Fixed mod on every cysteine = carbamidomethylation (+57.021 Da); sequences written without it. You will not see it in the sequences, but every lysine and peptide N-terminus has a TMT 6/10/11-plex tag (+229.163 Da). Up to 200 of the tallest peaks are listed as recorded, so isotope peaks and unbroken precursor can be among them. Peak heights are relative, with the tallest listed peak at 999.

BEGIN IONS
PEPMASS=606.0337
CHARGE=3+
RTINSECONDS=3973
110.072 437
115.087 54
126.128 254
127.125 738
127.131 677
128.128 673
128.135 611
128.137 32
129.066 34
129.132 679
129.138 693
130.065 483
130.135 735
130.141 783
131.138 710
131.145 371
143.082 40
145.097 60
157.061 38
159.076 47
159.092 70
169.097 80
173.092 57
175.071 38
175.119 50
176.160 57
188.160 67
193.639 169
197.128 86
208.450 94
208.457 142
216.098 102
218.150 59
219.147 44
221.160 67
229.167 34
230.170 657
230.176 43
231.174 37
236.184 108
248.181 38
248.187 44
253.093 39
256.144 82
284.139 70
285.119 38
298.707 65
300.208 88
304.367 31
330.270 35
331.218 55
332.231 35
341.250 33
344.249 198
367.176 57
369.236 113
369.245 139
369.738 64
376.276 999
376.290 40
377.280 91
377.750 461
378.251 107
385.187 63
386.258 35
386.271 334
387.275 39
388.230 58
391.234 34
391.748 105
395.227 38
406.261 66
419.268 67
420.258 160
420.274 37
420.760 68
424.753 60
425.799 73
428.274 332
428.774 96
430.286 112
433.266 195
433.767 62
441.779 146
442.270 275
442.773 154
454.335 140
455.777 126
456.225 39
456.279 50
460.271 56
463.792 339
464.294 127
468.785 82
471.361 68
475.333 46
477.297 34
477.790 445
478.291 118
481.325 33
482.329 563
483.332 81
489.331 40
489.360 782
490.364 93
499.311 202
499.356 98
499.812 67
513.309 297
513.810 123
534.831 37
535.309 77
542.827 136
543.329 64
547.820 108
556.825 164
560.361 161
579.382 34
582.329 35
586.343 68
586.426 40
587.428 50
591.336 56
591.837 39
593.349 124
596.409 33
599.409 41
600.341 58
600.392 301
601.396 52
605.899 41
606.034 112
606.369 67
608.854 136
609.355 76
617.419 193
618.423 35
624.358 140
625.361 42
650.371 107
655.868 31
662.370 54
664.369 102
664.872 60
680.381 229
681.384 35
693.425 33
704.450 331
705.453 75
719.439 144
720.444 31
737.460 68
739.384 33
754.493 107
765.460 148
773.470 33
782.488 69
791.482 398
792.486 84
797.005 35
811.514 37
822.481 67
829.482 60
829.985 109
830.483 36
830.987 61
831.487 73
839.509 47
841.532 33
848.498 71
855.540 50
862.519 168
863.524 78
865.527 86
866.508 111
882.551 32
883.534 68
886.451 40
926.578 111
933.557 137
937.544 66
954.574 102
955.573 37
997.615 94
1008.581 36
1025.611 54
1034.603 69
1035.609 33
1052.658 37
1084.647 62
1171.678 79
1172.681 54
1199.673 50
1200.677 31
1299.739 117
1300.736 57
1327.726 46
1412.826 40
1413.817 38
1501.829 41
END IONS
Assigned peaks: 376.276 y1, 130.141 tag reporter, 489.360 y2, 127.125 tag reporter, 130.135 tag reporter, 131.138 tag reporter, 129.138 tag reporter, 129.132 tag reporter, 127.131 tag reporter, 128.128 tag reporter, 230.170 cleaved tag, 128.135 tag reporter, 482.329 b2-NH3, 477.790 b6²⁺, 791.482 y5, 131.145 tag reporter, 386.271 b1, 704.450 y4, 600.392 y3-NH3, 513.309 b7²⁺, 442.270 b5²⁺, 126.128 tag reporter, 433.266 b5-H2O²⁺, 617.419 y3, 193.639 b1²⁺, 862.519 y6, 556.825 b8²⁺, 442.773 b5²⁺ M+1, 765.460 b4-NH3, 933.557 y7, 513.810 b7²⁺ M+1, 478.291 b6²⁺ M+1, 1299.739 a10, 606.034 parent³⁺, 926.578 a6, 866.508 b5-NH3, 547.820 b8-H2O²⁺, 754.493 a4, 650.371 y10-H2O²⁺, 391.748 b4²⁺, 664.369 b10²⁺, 216.098 int. SQ, 954.574 b6, 499.356 b2, 997.615 a7, 490.364 y2 M+1, 377.280 y1 M+1, 865.527 b5-H2O, 792.486 y5 M+1, 256.144 int. PW-CO, 468.785 b6-H2O²⁺, 483.332 b2-NH3 M+1, 1171.678 a9, 863.524 y6 M+1, 705.453 y4 M+1, 284.139 int. PW, 159.092 imm(W), 782.488 b4, 1034.603 y8, 471.361 a2, 883.534 b5, 606.369 parent³⁺ M+1, 937.544 b6-NH3, 298.707 b3²⁺, 385.187 int. PWT, 433.767 b5-H2O²⁺ M+1, 145.097 int. TA-CO, 664.872 b10²⁺ M+1, 600.341 b9²⁺, 1300.736 a10 M+1, 173.092 int. TA, 367.176 int. PWT-H2O, 591.336 b9-H2O²⁺, 115.087 int. AA-CO, 1025.611 b7, 1172.681 a9 M+1, 601.396 y3-NH3 M+1, 855.540 a5, 1199.673 b9, 159.076 int. AS, 1327.726 b10, 599.409 y3-H2O, 143.082 int. AA, 387.275 b1 M+1, 591.837 b9-H2O²⁺ M+1, 456.225 int. PWTA, 175.071 int. SS, 157.061 int. SS-H2O, 231.174 cleaved tag M+1, 955.573 b6 M+1, 1008.581 b7-NH3, 618.423 y3 M+1, 579.382 b3-NH3, 773.470 y5-H2O, 596.409 b3, 1035.609 y8 M+1, 128.137 tag reporter, 1200.677 b9 M+1
Peptide matches: {"RIPWTAASSQLK": "firm"}
Formula: C77[13C]8H140N20[15N]2O21 | Calculated monoisotopic mass: 1815.0772 Da | Precursor mass error: +1.1 ppm | Bonds covered: 11 of 11 | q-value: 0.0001 | Source protein: SRA stem-loop-interacting RNA-binding protein, mitochondrial (SLIRP, Q9GZT3) | Position in protein: 25-36 | Order not shown by the fragments: none

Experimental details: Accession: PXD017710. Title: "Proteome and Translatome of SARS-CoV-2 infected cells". The biological material was derived from Homo sapiens. Experimental condition: run type: fraction series; material: cells; fraction: 8. The protein sample was treated with trypsin for digestion. Instrument and fragmentation method: Q Exactive HF, HCD.